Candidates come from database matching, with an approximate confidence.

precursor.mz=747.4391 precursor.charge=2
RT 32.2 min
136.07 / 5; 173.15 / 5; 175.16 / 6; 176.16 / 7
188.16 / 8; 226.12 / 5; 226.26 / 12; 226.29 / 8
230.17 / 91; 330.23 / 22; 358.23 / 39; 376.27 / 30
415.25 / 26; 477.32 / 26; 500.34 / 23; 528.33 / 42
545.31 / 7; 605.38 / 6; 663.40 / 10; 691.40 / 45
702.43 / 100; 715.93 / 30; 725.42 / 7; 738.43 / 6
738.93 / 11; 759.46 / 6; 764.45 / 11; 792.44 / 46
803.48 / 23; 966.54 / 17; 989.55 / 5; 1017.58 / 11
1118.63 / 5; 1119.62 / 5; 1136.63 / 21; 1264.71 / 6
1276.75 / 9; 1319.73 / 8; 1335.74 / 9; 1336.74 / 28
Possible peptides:
#1 (+229.16)-QGLYTPQTK(+229.16): secure
Molecular formula: C62[13C]8H114N14[15N]2O19; Error: -1.3 ppm; Share of listed intensity explained: 75%; Protein match: Kinetochore protein NDC80 homolog (NDC80, O14777); Taxon: Homo sapiens; Observed mass: 1492.864 Da; Residues the ladder does not order: none
Fragment matches: Imm-Y 136.07, internal-PQ 226.12, intact tag 230.17, a1 330.23, b1 358.23, y1 376.27, b2 415.25, y2 477.32, a3 500.34, b3 528.33, y3 605.38, a4 663.40, b4 691.40, y4 702.43, p-H2O++ 738.43, p-NH3++ 738.93, a5 764.45, b5 792.44, y5 803.48, y6 966.54, y8-H2O 1118.63, y8-NH3 1119.62

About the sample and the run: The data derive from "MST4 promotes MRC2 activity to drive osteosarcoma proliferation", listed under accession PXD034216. The sample was prepared from Homo sapiens. The sample: strain: SaOS-2; material: osteosarcoma cells; tmt mix: MST4 overexpression and empty vector control, three replicates each. enzyme=trypsin. MS/MS on Orbitrap Fusion, fragmentation by HCD.